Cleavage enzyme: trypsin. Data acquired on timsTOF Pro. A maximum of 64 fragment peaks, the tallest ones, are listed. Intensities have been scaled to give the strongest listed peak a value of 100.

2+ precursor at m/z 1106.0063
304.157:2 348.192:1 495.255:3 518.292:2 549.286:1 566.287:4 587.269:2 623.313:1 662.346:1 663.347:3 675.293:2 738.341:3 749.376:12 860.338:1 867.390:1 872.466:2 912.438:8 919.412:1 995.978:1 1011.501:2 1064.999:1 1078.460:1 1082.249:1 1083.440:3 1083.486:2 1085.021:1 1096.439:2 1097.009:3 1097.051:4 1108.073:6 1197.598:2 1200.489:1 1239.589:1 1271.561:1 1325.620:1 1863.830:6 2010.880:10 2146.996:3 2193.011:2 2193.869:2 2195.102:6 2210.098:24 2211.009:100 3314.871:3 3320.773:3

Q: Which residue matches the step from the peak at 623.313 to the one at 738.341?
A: A gap of 115.028 fits aspartate (D), residue mass 115.027.

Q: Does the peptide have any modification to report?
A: Yes, the peptide bears oxidation on M9.

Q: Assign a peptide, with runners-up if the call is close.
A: {"TVFFAGDEM[Oxidation]WVYSGSTLER": "99%"}

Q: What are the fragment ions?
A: {"y2": 304.16, "b3": 348.19, "b4": 495.26, "y4": 518.29, "b5": 566.29, "b6": 623.31, "y6": 662.35, "b7": 738.34, "y7": 749.38, "b8": 867.39, "y8": 912.44, "y9": 1011.50, "precursor-18^2": 1097.01, "y10": 1197.60, "b10": 1200.49, "y16": 1863.83, "y17": 2010.88, "precursor": 2211.01}

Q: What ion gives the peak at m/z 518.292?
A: The m/z 518.292 peak is y4, meaning the last 4 residues (TLER), charge 1+.

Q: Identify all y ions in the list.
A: y2, y4, y6, y7, y8, y9, y10, y16 and y17.